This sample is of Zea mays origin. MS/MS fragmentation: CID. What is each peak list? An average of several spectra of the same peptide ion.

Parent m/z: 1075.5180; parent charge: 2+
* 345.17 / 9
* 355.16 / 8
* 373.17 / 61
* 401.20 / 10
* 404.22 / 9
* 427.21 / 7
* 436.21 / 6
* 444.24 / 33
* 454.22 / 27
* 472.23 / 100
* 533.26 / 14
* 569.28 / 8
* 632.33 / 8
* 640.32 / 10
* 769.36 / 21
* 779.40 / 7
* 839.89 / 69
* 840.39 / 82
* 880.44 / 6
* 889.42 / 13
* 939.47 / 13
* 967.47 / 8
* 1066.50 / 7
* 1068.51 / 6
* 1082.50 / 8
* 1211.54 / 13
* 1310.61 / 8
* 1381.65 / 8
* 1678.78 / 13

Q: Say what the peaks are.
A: 404.22 is y3+; 533.26 is y4+; 632.33 is y5+; 779.40 is y6+; 880.44 is y7+; 967.47 is y8+; 1082.50 is y9+; 1211.54 is y10+; 1310.61 is y11+; 1381.65 is y12+; 1678.78 is y15+; 839.89 is y15++; 889.42 is y16++; 373.17 is b4+; 472.23 is b5+; 569.28 is b6+; 640.32 is b7+; 769.36 is b8+; 840.39 is b9+; 939.47 is b10+; 1068.51 is b11+; 355.16 is b4-H2O+; 454.22 is b5-H2O+; 345.17 is a4+; 444.24 is a5+; 1066.50 is parent-H2O++; 401.20 is TAEV internal

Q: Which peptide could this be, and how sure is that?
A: ATAEVPAEAVEDSTFVEAWK
Estimated confidence: very high, 99%

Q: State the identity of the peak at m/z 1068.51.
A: m/z 1068.51 is b11+: the first 11 residues (ATAEVPAEAVE), charge 1+.

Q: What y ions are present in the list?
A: y3, y4, y5, y6, y7, y8, y9, y10, y11, y12, y15 and y16.

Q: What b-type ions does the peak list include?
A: b4, b5, b6, b7, b8, b9, b10 and b11.